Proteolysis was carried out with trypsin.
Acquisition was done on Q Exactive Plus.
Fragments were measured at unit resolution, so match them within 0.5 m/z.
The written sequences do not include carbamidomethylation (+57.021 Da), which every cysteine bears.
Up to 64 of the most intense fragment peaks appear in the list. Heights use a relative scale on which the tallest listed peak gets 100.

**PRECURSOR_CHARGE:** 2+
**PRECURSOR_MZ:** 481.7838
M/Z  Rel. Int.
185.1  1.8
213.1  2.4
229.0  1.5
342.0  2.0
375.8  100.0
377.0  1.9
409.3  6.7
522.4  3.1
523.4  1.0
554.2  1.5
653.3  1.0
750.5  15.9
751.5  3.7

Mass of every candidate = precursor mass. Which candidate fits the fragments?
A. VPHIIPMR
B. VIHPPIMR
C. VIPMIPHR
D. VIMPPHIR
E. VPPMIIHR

Answer: C

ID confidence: 99%
Explained peaks: y6++ = 375.8, y6 = 750.5, y3 = 409.3, y6 M+1 = 751.5, y4 = 522.4, b2 = 213.1, a2 = 185.1, y4 M+1 = 523.4